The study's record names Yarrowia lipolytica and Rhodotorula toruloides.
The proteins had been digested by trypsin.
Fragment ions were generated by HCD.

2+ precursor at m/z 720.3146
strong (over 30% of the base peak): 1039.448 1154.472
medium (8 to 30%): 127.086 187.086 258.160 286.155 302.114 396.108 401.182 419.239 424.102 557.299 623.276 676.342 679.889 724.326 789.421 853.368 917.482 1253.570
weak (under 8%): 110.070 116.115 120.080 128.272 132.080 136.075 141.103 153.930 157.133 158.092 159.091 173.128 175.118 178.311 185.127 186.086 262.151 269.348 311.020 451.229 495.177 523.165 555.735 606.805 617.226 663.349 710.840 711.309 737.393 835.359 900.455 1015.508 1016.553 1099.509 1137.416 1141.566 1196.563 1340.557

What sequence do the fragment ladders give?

Since the precursor at m/z 720.3146 has charge 2+, its neutral mass is 1438.615 Da.

The y series is read from the C-terminus and starts from water plus a proton (19.018):
y1 175.118: +156.100 = R
y3 451.229: +276.111 = maybe E + F; order not shown
y5 623.276: +172.047 = maybe D + G; order not shown
y6 724.326: +101.050 = T
y7 853.368: +129.042 = E
y8 1039.448: +186.080 = W
y9 1154.472: +115.024 = D
y10 1340.557: +186.085 = W
Final y -> MH+: 99.06 = V

We read the b series from the N-terminus, starting from a proton (1.007):
b2 286.155: +285.148 = maybe E + R, or V + W; order not shown
b3 401.182: +115.027 = D

That gives VWDWET[172.047 Da][276.111 Da]R; these steps do not settle the rest.

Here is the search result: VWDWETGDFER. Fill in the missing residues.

- GD: calculated 172.048, observed 172.047
- FE: calculated 276.111, observed 276.111
Its calculated mass is 1438.615 Da, and the precursor gives 1438.615.

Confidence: secure, 99%
Fragment matches: 1154.472 -> y9, 1039.448 -> y8, 853.368 -> y7, 724.326 -> y6, 286.155 -> b2, 258.160 -> a2, 401.182 -> b3, 623.276 -> y5, 302.114 -> WD internal, 175.118 -> y1, 159.091 -> imm(W), 451.229 -> y3, 1340.557 -> y10, 158.092 -> y1-NH3, 711.309 -> prec-H2O++, 835.359 -> y7-H2O, 120.080 -> imm(F)